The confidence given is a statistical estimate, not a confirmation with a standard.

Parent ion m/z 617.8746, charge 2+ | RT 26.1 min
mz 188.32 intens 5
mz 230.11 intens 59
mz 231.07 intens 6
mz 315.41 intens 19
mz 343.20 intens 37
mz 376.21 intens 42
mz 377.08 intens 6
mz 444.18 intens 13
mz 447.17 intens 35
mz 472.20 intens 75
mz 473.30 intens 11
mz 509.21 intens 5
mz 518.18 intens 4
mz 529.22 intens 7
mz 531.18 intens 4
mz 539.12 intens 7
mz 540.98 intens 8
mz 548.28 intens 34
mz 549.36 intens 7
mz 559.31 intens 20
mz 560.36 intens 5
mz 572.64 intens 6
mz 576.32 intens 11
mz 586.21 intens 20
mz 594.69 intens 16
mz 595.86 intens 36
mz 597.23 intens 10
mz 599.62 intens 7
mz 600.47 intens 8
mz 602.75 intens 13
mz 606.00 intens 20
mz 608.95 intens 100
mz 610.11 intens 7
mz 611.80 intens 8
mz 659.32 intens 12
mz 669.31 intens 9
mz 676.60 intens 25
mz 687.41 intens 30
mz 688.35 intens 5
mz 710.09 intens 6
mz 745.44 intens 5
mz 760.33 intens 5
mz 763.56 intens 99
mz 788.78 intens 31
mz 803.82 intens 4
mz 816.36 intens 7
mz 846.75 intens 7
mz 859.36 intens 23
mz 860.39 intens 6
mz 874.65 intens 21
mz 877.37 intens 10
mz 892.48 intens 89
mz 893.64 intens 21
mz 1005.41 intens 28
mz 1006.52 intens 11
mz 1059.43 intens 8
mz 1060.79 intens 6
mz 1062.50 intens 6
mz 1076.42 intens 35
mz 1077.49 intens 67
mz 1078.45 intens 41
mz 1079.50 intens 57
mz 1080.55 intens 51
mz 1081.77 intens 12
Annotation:
* 376.21 = y1 +K[+229.1629]
* 447.17 = y2 +A
* 548.28 = y3 +T
* 676.60 = y4 +Q
* 763.56 = y5 +S
* 892.48 = y6 +E
* 343.20 = b1 +[+229.1629]-I
* 472.20 = b2 +E
* 559.31 = b3 +S
* 687.41 = b4 +Q
* 859.36 = b6 +TA
* 745.44 = y5-H2O
* 669.31 = b4-H2O
* 315.41 = a1
* 444.18 = a2
* 760.33 = a5
* 659.32 = y4-NH3 or a4
* 608.95 = precursor-H2O²⁺
* 377.08 = y1+i
* 473.30 = b2+i
* 549.36 = y3+i
* 560.36 = b3+i
* 688.35 = b4+i
* 860.39 = b6+i
* 893.64 = y6+i
Top candidate: [+229.1629]-IESQTAK[+229.1629]
Certainty: 99%
Next best: none close
PTMs: a TMT 6/10/11-plex tag on the N-terminus and a TMT 6/10/11-plex tag on K7 | Calculated mass: 1233.7334 Da | Error: +1.0 ppm | Explained intensity: 52% | Cleavages seen: 6 of 6 | Neutral mass: 1233.735 Da

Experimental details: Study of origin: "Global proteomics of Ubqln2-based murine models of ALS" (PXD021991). The study's record names Homo sapiens and Mus musculus. Urea lysis, reduction/alkylation, methanol-chloroform precipitation, LysC/trypsin digestion, TMT10-plex labelling, basic-pH reversed-phase fractionation (12 fractions), nanoLC C18 with SPS-MS3 on an Orbitrap Fusion. Sample conditions: material: hippocampus; tmt channels: Ubqln2 knockout and wild type littermates mixed; method: TMT10-plex SPS-MS3, Orbitrap Fusion; fraction: 4. Digestion was done with trypsin. MS2 fragmentation method: CID. Fragments were measured at unit resolution, so match them within 0.5 m/z.